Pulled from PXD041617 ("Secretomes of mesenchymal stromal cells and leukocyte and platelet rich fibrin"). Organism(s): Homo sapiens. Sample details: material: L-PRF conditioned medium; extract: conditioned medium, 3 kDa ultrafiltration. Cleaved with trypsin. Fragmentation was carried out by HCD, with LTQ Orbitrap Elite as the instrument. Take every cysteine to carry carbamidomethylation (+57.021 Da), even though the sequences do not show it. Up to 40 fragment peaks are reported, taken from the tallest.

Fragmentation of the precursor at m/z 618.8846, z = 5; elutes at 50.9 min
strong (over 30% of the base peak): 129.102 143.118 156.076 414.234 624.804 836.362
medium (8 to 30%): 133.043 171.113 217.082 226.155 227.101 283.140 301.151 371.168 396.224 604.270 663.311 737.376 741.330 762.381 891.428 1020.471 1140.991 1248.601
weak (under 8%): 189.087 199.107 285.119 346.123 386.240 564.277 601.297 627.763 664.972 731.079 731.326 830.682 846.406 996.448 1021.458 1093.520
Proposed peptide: AVGDKLPECEADDGCPKPPEIAHGYVEH - strong
Chemical formula: C132H200N36O46S2
Calculated monoisotopic mass: 3089.3859 Da
Error: +0.2 ppm
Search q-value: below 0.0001
Source protein: Haptoglobin (HP, P00738)
Location: 78-105
Organism: Homo sapiens
Precursor neutral mass: 3089.387 Da
Specificity: one end was not made by the enzyme
Residues the ladder does not order: A1-V2, G3-L6, P7-E8, C9-E10, A11-D13, G14-C15, P16-K17, P18-A22, G24-V26
Fragment ions: {"133.043": "imm(C(cam))", "143.118": "a2", "156.076": "y1", "171.113": "b2", "199.107": "internal PE-CO", "226.155": "internal PK", "227.101": "internal PE", "285.119": "y2", "301.151": "internal GDK", "371.168": "y6++", "414.234": "internal GDKL", "564.277": "y15+++", "604.270": "y5", "624.804": "y11++", "737.376": "y13++", "741.330": "y6", "836.362": "y22+++", "996.448": "y18++", "1140.991": "y20++", "1248.601": "y11"}